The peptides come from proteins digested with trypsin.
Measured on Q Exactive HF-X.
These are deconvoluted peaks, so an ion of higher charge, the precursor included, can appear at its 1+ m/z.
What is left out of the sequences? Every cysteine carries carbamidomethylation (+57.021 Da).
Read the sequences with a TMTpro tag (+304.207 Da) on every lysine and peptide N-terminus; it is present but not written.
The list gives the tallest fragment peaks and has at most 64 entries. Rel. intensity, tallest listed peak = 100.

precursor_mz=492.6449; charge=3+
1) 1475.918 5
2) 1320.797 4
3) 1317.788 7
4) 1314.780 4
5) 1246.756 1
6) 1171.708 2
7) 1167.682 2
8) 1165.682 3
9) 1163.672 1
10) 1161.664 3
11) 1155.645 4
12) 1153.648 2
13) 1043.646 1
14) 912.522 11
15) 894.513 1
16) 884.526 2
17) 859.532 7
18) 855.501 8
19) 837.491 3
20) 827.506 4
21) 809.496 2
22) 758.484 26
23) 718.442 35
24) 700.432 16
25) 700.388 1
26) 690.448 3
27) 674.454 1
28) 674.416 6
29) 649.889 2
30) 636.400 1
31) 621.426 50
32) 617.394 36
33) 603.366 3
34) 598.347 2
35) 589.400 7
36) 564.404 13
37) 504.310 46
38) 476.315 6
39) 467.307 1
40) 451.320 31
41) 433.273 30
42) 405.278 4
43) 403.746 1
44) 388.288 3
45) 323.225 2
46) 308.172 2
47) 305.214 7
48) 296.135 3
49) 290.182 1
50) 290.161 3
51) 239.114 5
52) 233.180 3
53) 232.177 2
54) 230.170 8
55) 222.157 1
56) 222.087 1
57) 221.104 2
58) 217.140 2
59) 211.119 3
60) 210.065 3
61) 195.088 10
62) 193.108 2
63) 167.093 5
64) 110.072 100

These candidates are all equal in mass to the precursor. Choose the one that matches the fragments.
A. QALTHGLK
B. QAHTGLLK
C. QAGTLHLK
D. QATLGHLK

A: QALTHGLK. Matched b and y ion counts: 12 for A, 6 for B, 6 for C and 8 for D.

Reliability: secure
Identified fragments:
m/z 110.072: imm(H)
m/z 167.093: internal HG-CO
m/z 195.088: internal HG
m/z 211.119: internal TH-CO
m/z 221.104: internal TH-H2O
m/z 239.114: internal TH
m/z 296.135: internal THG
m/z 305.214: tag ion
m/z 308.172: internal HGL
m/z 405.278: a1
m/z 433.273: b1
m/z 451.320: y1
m/z 476.315: a2
m/z 504.310: b2
m/z 564.404: y2
m/z 589.400: a3
m/z 617.394: b3
m/z 621.426: y3
m/z 690.448: a4
m/z 700.432: b4-H2O
m/z 718.442: b4
m/z 758.484: y4
m/z 827.506: a5
m/z 837.491: b5-H2O
m/z 855.501: b5
m/z 859.532: y5
m/z 884.526: a6
m/z 894.513: b6-H2O
m/z 912.522: b6
m/z 1043.646: y7
m/z 1475.918: prec